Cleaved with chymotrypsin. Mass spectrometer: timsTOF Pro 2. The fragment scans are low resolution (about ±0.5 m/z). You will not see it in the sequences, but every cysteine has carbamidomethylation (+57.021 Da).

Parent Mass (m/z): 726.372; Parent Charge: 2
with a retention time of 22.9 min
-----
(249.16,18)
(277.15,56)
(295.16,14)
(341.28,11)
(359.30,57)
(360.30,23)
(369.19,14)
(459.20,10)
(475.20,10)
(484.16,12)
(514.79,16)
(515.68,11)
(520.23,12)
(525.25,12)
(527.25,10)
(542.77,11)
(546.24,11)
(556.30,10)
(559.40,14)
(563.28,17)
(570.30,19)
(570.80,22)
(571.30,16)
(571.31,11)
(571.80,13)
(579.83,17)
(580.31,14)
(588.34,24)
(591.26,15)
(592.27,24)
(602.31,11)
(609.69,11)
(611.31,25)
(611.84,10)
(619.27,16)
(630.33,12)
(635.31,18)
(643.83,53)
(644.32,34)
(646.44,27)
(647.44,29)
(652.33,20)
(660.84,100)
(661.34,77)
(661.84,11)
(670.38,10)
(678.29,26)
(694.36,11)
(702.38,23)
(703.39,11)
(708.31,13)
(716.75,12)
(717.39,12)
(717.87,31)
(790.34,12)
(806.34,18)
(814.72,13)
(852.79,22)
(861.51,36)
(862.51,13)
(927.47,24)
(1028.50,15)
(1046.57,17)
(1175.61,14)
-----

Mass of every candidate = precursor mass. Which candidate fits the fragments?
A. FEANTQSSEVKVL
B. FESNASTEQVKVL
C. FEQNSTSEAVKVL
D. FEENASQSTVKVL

It's D: FEENASQSTVKVL. Compare the matched b and y ions: 7 for A, 6 for B, 6 for C and 14 for D.

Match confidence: 99%
Assigned peaks: 249.16: a2 | 277.15: b2 | 341.28: y3-H2O | 359.30: y3 | 520.23: b4 | 559.40: y5 | 563.28: a5 | 588.34: y11^2 | 591.26: b5 | 643.83: y12-H2O^2 | 646.44: y6 | 660.84: b12^2 | 678.29: b6 | 717.87: precursor-H2O^2 | 806.34: b7 | 861.51: y8 | 862.51: y8 isotope | 1046.57: y10 | 1175.61: y11